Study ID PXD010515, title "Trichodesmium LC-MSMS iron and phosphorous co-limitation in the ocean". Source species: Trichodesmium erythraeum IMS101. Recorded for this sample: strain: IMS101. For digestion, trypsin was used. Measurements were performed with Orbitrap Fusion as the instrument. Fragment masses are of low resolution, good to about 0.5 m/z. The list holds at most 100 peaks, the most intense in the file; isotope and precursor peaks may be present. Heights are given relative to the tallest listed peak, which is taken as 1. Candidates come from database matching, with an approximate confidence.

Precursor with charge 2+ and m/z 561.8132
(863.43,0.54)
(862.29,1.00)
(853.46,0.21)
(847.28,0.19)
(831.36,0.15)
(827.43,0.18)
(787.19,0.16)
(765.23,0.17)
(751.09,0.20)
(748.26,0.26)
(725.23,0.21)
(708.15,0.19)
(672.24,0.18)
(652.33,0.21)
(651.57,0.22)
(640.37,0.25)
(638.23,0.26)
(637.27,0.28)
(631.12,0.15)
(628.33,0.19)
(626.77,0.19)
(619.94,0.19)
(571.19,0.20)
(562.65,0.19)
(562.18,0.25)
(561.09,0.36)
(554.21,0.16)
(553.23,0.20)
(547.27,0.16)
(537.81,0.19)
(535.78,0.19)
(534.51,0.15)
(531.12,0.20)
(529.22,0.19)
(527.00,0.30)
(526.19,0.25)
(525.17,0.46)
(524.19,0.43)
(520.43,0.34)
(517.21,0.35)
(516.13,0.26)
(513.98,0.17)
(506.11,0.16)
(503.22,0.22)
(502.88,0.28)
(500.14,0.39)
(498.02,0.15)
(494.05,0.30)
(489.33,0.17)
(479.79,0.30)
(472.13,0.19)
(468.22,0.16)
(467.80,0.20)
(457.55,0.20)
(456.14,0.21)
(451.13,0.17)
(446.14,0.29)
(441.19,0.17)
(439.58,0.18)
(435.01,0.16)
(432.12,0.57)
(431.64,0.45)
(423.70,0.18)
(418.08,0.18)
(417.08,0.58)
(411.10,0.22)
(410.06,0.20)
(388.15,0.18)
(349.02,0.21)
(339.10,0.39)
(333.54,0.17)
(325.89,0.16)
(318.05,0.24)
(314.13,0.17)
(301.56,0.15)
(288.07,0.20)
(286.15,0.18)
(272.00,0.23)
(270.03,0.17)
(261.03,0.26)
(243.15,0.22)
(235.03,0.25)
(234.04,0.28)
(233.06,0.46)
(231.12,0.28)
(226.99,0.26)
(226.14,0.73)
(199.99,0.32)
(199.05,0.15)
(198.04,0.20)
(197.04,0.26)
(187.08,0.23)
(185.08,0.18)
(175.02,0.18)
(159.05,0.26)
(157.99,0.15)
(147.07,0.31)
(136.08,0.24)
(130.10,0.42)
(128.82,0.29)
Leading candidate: IFPQLFTEK (0.98)
Modified residues: none | Elemental formula: C55H83N11O14 | Mass error: -0.2 ppm | Matched intensity: 18% | Cleavages seen: 6 of 8 | Protein match: UPF0182 protein Tery_4385 (Tery_4385, Q10WK0) | Residues: 641-649 | Species: Trichodesmium erythraeum
Annotated peaks: y1+ +K 147.07 | y4+ +FTE 524.19 | y5+ +L 637.27 | y6+ +Q 765.23 | y7+ +P 862.29 | y7++ 432.12 | b2+ +IF 261.03 | b7+ 847.28 | b2-H2O+ 243.15 | b4-H2O+ 468.22 | a2+ 233.06 | y7+ 13C 863.43